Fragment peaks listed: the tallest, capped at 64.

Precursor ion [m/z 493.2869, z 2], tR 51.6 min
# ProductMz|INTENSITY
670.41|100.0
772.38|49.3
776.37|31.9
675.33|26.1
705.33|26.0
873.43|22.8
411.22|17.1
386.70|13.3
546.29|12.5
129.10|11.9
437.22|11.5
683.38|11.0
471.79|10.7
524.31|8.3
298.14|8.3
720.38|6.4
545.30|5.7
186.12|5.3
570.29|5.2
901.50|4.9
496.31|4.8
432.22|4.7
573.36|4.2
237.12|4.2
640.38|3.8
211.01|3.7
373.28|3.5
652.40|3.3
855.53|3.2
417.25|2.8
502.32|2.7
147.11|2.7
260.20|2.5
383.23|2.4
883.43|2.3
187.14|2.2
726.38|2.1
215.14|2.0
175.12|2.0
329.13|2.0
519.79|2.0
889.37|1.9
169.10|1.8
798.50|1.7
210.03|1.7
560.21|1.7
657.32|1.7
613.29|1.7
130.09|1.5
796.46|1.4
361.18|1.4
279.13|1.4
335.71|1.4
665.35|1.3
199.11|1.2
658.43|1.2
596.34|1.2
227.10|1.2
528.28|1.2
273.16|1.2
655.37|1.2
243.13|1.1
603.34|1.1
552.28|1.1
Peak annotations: [(129.10, "y1-H2O"), (130.09, "y1-NH3"), (147.11, "y1"), (260.20, "y2"), (298.14, "int(PAE)"), (335.71, "y6^2"), (373.28, "y3"), (411.22, "b8-H2O^2"), (502.32, "y4"), (524.31, "int(PAELL)"), (573.36, "y5"), (613.29, "b6"), (652.40, "y6-H2O"), (670.41, "y6"), (726.38, "b7"), (798.50, "y7"), (855.53, "y8")]
Putative peptide: [Carbamyl]-SGKPAELLK
Assignment confidence: 85%
PTMs: carbamylation on the N-terminus; Error: -1.2 ppm; Matched intensity: 36%; Bonds covered: 8 of 8; Protein match: Transketolase (TKT, P29401); Protein positions: 595-603; Organism: Homo sapiens; Neutral mass: 984.559 Da; Order not fixed by the main ion series: none

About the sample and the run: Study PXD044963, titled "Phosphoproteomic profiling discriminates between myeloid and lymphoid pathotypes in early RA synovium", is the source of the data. organism=Homo sapiens. The sample: material: synovial tissue biopsy; clinical group: rheumatoid arthritis, lymphoid pathotype; treatment: none (treatment-naive); extract: total proteome. The protease here was trypsin. Instrument | Q Exactive.